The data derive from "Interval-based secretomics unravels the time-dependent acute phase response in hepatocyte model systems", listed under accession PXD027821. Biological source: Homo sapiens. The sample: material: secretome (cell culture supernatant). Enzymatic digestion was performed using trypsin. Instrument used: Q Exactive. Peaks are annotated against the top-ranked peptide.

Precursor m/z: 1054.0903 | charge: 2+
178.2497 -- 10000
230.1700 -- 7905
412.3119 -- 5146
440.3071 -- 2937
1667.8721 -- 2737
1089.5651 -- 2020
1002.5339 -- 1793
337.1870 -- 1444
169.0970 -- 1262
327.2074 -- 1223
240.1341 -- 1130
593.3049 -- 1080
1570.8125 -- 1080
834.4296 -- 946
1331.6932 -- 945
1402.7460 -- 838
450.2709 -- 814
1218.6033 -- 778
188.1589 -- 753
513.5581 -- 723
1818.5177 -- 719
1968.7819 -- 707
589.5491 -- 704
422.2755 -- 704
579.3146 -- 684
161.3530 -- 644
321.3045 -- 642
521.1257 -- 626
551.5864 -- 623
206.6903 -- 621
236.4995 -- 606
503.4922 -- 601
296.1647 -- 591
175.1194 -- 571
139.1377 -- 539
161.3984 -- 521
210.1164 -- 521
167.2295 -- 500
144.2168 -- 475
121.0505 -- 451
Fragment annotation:
mz,ion
175.12,y1 +R
593.30,y5
1002.53,y10
1089.57,y11 +S
1218.60,y12 +E
1331.69,y13 +I
1402.75,y14 +A
1570.81,y16 +PA
1667.87,y17 +P
834.43,y17++
440.31,b2 +(tmt)-PL
412.31,a2
240.13,internal-PAA
337.19,internal-PPAA
450.27,internal-PPAAI
579.31,internal-PPAAIE
230.17,cleaved tag
Top hit: (tmt)-PLPPAAIESPAVAAPAYSR
Estimated probability: 0.99
Runners-up: none
Molecular formula: C94[13C]4H156N23[15N]O27
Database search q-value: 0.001
Stretches of unproven order: P1-L2, P4-A5, P10-A14, P15-S18